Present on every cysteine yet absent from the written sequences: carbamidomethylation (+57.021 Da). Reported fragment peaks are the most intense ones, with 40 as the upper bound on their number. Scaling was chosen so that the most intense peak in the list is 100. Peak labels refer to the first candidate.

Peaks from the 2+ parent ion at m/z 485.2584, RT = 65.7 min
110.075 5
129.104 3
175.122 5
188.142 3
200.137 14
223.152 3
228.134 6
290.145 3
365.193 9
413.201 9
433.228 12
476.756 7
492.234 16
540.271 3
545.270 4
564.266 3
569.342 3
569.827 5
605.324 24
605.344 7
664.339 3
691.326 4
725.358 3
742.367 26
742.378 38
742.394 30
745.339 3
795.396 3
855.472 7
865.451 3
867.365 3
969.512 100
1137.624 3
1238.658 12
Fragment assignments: 175.122 -> y1+ +R, 492.234 -> y3+ +WM, 605.324 -> y4+ +L, 742.378 -> y5+ +H, 855.472 -> y6+ +I, 228.134 -> b2+ +NI, 365.193 -> b3+ +H, 795.396 -> b6+ +LWM, 725.358 -> y5-NH3+, 200.137 -> a2+, 969.512 -> precursor+
Proposed peptide: NIHLWMR - firm
Mods: none | Elemental formula: C44H68N14O9S | Theoretical neutral mass: 968.5014 Da | Matched intensity: 58% | Backbone bonds with an ion: 5 of 6 | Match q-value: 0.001 | Source protein: Ras-related protein Rab-13 (D915_001410, A0A4E0RM00) | Organism: Fasciola hepatica | Precursor neutral mass: 968.502 Da | Residues the ladder does not order: W5-M6

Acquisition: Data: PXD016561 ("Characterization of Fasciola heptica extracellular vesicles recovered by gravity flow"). Sample source (organism): Fasciola hepatica. Extracellular vesicles from 5 h adult worm excretory-secretory culture, concentrated by gravity flow dialysis (1000 kDa) and 0.2 µm filtered; in-solution trypsin digestion, C18 stage tip, nanoLC-ESI-MS/MS on Orbitrap Fusion, Mascot/Scaffold search. Sample details: material: extracellular vesicles from excretory-secretory products; time: adult stage, 5 h culture; extract: gravity flow dialysis isolation. Proteins were subjected to digestion with trypsin.